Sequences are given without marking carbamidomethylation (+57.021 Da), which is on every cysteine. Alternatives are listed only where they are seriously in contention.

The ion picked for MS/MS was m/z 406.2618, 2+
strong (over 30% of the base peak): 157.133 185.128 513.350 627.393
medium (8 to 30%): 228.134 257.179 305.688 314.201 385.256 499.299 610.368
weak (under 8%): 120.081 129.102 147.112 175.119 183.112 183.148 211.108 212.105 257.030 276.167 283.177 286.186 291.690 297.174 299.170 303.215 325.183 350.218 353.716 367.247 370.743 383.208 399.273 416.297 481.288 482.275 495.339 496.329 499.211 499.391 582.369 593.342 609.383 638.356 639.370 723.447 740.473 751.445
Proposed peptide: ALNPLRK (firm, 99%)
Formula: C36H66N12O9
Theoretical neutral mass: 810.5076 Da
Matched intensity: 84%
Bonds covered: 6 of 6
Protein match: Complement factor H (CFH, P08603)
Neutral mass: 810.509 Da
Cleavage: one end was not made by the enzyme
Marked peaks: {"y1-H2O": 129.102, "y1": 147.112, "a2": 157.133, "b2": 185.128, "internal LN": 228.134, "y4++": 257.179, "y2-NH3": 286.186, "b3": 299.170, "y2": 303.215, "y5-NH3++": 305.688, "y5++": 314.201, "internal PLR": 367.247, "y6++": 370.743, "y3-NH3": 399.273, "y3": 416.297, "internal NPLR": 481.288, "y4-H2O": 495.339, "y4-NH3": 496.329, "y4": 513.350, "y5-NH3": 610.368, "y5": 627.393, "y6-NH3": 723.447, "y6": 740.473}

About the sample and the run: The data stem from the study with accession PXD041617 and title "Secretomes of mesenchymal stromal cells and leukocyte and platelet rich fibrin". Source species: Homo sapiens. Sample conditions: material: L-PRF conditioned medium; extract: conditioned medium, 3 kDa ultrafiltration. Digest: trypsin. The spectra come from LTQ Orbitrap Elite, and fragmentation was by HCD.